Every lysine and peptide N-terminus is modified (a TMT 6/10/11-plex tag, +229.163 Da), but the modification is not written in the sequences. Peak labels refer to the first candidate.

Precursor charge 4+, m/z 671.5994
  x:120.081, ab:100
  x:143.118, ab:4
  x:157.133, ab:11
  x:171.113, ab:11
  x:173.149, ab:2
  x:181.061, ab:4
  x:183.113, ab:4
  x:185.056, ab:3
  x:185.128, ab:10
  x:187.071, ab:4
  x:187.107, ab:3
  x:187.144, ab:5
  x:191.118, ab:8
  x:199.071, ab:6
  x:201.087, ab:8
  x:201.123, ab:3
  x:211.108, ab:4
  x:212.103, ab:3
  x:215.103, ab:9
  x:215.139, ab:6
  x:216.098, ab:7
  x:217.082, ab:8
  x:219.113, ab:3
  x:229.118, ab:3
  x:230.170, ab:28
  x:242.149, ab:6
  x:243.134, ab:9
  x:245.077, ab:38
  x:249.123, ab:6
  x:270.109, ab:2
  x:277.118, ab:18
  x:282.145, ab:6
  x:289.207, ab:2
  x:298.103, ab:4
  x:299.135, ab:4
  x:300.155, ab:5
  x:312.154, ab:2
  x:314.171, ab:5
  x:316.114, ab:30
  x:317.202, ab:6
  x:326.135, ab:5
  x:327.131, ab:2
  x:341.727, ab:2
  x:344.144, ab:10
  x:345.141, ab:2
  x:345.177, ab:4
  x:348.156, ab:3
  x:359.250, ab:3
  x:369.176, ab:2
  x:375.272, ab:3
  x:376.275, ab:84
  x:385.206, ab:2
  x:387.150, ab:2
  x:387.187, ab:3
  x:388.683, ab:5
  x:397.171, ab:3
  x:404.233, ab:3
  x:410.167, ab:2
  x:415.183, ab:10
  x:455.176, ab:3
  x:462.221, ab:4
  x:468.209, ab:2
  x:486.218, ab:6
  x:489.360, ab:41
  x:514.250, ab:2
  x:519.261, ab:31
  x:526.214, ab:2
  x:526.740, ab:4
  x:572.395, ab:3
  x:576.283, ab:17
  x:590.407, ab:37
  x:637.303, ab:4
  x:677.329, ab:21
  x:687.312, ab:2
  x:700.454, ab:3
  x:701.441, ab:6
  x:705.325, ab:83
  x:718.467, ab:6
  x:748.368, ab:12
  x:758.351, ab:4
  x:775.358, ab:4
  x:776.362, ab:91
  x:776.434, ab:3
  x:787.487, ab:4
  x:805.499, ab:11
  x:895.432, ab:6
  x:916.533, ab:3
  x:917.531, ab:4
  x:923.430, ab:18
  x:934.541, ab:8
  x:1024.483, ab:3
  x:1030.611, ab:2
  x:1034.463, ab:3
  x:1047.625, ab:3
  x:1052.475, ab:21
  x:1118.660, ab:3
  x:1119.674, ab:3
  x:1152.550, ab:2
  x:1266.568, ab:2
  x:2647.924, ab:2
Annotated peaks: y1 = 376.275; y2 = 489.360; y3 = 590.407; y4 = 718.467; y5 = 805.499; y6 = 934.541; y7 = 1047.625; y8 = 1118.660; b1 = 317.202; b2 = 404.233; b3 = 519.261; b4 = 576.283; b5 = 705.325; b6 = 776.362; b7 = 923.430; b8 = 1052.475; b10 = 1266.568; y1-NH3 = 359.250; y3-H2O = 572.395; y4-H2O = 700.454; y4-NH3 = 701.441; y5-H2O = 787.487; y6-H2O = 916.533; b5-H2O = 687.312; b6-H2O = 758.351; b8-H2O = 1034.463; a1 = 289.207; a5 = 677.329; a6 = 748.368; a7 = 895.432; a8 = 1024.483; AV-CO internal = 143.118; AL-CO internal = 157.133; AV internal = 171.113; AL internal = 185.128; GE internal = 187.071; VD-CO internal = 187.107; TI-CO internal = 187.144; AF-CO internal = 191.118; ES-H2O internal = 199.071; EA internal = 201.087; EV-CO internal = 201.123; EV-H2O internal = 211.108; VD internal = 215.103; TI internal = 215.139; SQ internal = 216.098; ES internal = 217.082; AF internal = 219.113; EV internal = 229.118; AVA internal = 242.149; LE internal = 243.134; DE internal = 245.077; FE-CO internal = 249.123; FE internal = 277.118; EAV-H2O internal = 282.145; DEA-H2O internal = 298.103; EAV internal = 300.155; ALE internal = 314.171; DEA internal = 316.114; EVD-H2O internal = 326.135; ESQ-H2O internal = 327.131; EVD internal = 344.144; ESQ internal = 345.141; EAF internal = 348.156; VDEA internal = 415.183; imm(F) = 120.081; intact tag = 230.170
Candidate sequences:
  SSDGEAFEVDEAVALESQTIK, 0.99
Elemental formula: C110[13C]8H189N25[15N]2O43 | Error: +1.6 ppm | Intensity explained: 90% | Cleavages seen: 17 of 20 | Neutral mass: 2682.368 Da | Order not shown by the fragments: V9-D10, E11-V13

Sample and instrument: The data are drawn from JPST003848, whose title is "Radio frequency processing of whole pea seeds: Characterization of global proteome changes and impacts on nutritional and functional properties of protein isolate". Species of origin: Lathyrus oleraceus subsp. oleraceus. Sample conditions: material: seed protein isolate. Protein digestion was performed with trypsin. The mass spectrometer used was Q Exactive, with HCD as the fragmentation method.